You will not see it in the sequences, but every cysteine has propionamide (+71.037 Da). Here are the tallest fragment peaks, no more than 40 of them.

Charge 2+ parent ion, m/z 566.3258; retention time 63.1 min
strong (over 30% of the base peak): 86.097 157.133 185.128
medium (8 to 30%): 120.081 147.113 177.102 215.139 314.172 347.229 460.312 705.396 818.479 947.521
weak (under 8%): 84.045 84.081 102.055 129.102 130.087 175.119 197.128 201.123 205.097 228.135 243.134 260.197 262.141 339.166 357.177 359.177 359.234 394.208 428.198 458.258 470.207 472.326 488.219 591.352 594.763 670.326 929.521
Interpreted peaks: y1 +K = 147.113; y2 +L = 260.197; y3 +S = 347.229; y4 +I = 460.312; y5 +M = 591.352; y6 +N = 705.396; y7 +L = 818.479; y8 +E = 947.521; b2 +AL = 185.128; b3 +E = 314.172; y1-18 = 129.102; y1-17 = 130.087; y8-18 = 929.521; a2 = 157.133; int IS = 201.123; int LE-28 = 215.139; int LN = 228.135; int LE = 243.134; int ELN-18 = 339.166; int ELN = 357.177; int LNM = 359.177; int ELNM = 488.219; E-18 immonium = 84.045; K-17 immonium = 84.081; L/I immonium = 86.097; E immonium = 102.055
Peptide call: ALELNMISLK
P(correct): 99%
Modified residues: none
Molecular formula: C50H90N12O15S
Calculated mass: 1130.6369 Da
Precursor error: +0.1 ppm
Cleavages seen: 8 of 9
Protein's organism: Bos taurus
Order not fixed by the main ion series: A1-L2

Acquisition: organism=Bos taurus. Sample details: strain: German Holstein; material: kidney cortex and medulla; medium: total mixed ration, 15% crude protein. Enzymatic digestion was performed using trypsin. Acquisition was done on Q Exactive HF.